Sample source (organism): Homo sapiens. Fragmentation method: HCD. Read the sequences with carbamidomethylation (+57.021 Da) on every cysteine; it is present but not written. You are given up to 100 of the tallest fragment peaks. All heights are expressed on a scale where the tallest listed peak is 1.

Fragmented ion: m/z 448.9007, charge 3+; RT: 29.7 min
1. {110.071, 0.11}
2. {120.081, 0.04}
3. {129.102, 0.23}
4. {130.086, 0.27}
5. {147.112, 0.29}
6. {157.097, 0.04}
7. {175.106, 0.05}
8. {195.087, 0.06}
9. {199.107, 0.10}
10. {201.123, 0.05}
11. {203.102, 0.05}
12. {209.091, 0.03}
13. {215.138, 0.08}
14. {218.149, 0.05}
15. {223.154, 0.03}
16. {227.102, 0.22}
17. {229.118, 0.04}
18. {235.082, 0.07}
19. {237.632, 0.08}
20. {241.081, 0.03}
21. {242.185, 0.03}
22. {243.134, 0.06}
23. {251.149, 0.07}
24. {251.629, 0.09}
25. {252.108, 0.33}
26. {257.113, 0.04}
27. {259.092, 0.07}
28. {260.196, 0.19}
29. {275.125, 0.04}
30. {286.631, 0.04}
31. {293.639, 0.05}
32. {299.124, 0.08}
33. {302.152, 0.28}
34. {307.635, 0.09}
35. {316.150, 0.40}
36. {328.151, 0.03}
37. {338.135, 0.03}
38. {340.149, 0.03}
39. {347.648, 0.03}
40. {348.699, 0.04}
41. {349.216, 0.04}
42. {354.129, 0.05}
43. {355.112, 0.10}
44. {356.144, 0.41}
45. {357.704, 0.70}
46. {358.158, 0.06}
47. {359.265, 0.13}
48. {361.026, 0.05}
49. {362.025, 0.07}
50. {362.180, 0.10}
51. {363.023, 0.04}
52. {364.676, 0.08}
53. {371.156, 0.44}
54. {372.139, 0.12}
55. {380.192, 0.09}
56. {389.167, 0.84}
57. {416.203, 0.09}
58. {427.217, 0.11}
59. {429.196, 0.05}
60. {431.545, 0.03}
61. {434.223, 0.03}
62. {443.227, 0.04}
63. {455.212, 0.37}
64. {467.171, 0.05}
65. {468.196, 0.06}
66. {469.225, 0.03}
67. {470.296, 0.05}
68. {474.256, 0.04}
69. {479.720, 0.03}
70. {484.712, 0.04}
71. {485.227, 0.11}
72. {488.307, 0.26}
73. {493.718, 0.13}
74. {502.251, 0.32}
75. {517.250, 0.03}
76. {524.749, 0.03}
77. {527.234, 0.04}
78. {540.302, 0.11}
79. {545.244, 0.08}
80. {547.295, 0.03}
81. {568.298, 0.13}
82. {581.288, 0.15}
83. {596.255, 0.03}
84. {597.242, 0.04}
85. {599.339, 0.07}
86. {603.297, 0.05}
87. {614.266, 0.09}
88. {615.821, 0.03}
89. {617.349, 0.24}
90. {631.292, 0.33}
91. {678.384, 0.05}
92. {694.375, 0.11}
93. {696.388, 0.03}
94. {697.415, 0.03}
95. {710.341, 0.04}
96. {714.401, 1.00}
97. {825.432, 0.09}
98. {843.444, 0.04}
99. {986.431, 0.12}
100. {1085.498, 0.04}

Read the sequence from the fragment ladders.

The precursor has m/z 448.9007 and charge 3+, which gives a neutral mass of 1343.680 Da.

For the y series, read from the C-terminus and start from water plus a proton (19.018):
y1 147.112: +128.094 = K
y2 260.196: +113.084 = L/I
y3 359.265: +99.069 = V
y4 488.307: +129.042 = E
y5 617.349: +129.042 = E
y6 714.401: +97.052 = P
y7 843.444: +129.043 = E
Subtracting the last y ion from MH+: 501.24 = a gap, left open

Starting from a proton (1.007), the b series reads from the N-terminus:
b2 252.108: +251.101 = tentatively H + N, order unknown
b3 389.167: +137.059 = H
b4 502.251: +113.084 = L/I
b5 631.292: +129.041 = E
b? 986.431: +355.139 = a gap, left open
b? 1085.498: +99.067 = V
Delta (MH+ - H2O - last b): 241.18 = tentatively K + L/I, order unknown

The steps fix <251.101>HLEPEEVLK, where a mass stands for residues that they leave open. Mass does not tell L from I, so L stands for either.

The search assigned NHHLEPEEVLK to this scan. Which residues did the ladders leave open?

The gap of 251.101 is NH, calculated 251.102.
Total: 1343.683 Da calculated, 1343.680 Da from the precursor.

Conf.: confident
Assigned peaks: 147.112 y1+, 260.196 y2+, 359.265 y3+, 488.307 y4+, 617.349 y5+, 714.401 y6+, 357.704 y6++, 843.444 y7+, 547.295 y9++, 615.821 y10++, 252.108 b2+, 389.167 b3+, 195.087 b3++, 502.251 b4+, 251.629 b4++, 631.292 b5+, 316.150 b5++, 364.676 b6++, 429.196 b7++, 986.431 b8+, 493.718 b8++, 1085.498 b9+, 129.102 y1-H2O+, 130.086 y1-NH3+, 242.185 y2-H2O+, 470.296 y4-H2O+, 599.339 y5-H2O+, 696.388 y6-H2O+, 348.699 y6-H2O++, 825.432 y7-H2O+, 235.082 b2-NH3+, 371.156 b3-H2O+, 372.139 b3-NH3+, 485.227 b4-NH3+, 614.266 b5-NH3+, 307.635 b5-NH3++, 710.341 b6-H2O+, 484.712 b8-H2O++, 474.256 a4+, 603.297 a5+, 443.227 parent-NH3+++, 199.107 EP-CO internal, 201.123 EV-CO internal, 209.091 EP-H2O internal, 215.138 LE-CO internal, 223.154 HL-CO internal, 227.102 EP internal, 229.118 EV internal, 241.081 EE-H2O internal, 243.134 LE internal, 251.149 HL internal, 259.092 EE internal, 275.125 HH internal, 338.135 EPE-H2O internal, 340.149 EEV-H2O internal, 356.144 EPE internal, 358.158 EEV internal, 362.180 HLE-H2O internal, 380.192 HLE internal, 455.212 PEEV internal, 469.225 LEPE internal, 517.250 HHLE internal, 568.298 PEEVL internal, 110.071 imm H